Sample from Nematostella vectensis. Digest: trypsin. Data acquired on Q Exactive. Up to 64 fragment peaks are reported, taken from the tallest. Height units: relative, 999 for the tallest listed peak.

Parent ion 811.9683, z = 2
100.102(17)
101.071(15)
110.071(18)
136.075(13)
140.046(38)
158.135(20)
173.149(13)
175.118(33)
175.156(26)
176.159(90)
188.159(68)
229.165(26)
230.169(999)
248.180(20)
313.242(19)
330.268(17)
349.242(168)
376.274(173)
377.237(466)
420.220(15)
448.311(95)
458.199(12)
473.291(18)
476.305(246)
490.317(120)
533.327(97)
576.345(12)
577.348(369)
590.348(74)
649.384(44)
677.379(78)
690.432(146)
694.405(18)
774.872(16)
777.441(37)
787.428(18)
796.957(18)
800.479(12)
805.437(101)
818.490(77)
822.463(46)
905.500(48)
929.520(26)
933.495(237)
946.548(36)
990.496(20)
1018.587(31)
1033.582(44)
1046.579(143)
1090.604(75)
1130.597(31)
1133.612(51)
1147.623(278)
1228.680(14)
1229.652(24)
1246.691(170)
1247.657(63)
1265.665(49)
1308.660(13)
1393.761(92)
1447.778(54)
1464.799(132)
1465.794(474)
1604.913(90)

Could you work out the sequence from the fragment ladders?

Neutral mass 1621.922 Da (precursor m/z 811.9683, 2+).

y series, read from the C-terminus, starting from water plus a proton (19.018):
y1 376.274: +357.256 = K(+229.16)
y2 490.317: +114.043 = N
y3 577.348: +87.031 = S
y4 690.432: +113.084 = L/I
y5 818.490: +128.058 = Q
y6 946.548: +128.058 = Q
y7 1033.582: +87.034 = S
y8 1090.604: +57.022 = G
y9 1147.623: +57.019 = G
y10 1246.691: +99.068 = V
Step from the last y ion to MH+: 376.24 = F with the terminal +229.16

The b-ion series, read from the N-terminus, with a start of 1.007 (one proton):
b1 377.237: +376.230 = F with the terminal +229.16
b2 476.305: +99.068 = V
b3 533.327: +57.022 = G
b4 590.348: +57.021 = G
b5 677.379: +87.031 = S
b6 805.437: +128.058 = Q
b7 933.495: +128.058 = Q
b8 1046.579: +113.084 = L/I
b9 1133.612: +87.033 = S
b10 1247.657: +114.045 = N
The gap from the last b ion to the whole peptide (MH+, less water) is 357.26, which corresponds to K(+229.16)

The matching sequence is (+229.16)-FVGGSQQISNK(+229.16), which has a calculated mass of 1621.919 Da. Caveat: nothing in these steps tells L from I.

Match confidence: 99%
Explained peaks: 101.071 is imm(Q); 230.169 is whole tag; 349.242 is a1; 376.274 is y1; 377.237 is b1; 448.311 is a2; 473.291 is y2-NH3; 476.305 is b2; 490.317 is y2; 533.327 is b3; 577.348 is y3; 590.348 is b4; 649.384 is a5; 677.379 is b5; 690.432 is y4; 777.441 is a6; 787.428 is b6-H2O; 800.479 is y5-H2O; 805.437 is b6; 818.490 is y5; 905.500 is a7; 929.520 is y6-NH3; 933.495 is b7; 946.548 is y6; 1018.587 is a8; 1033.582 is y7; 1046.579 is b8; 1090.604 is y8; 1130.597 is y9-NH3; 1133.612 is b9; 1147.623 is y9; 1228.680 is y10-H2O; 1229.652 is b10-H2O; 1246.691 is y10; 1247.657 is b10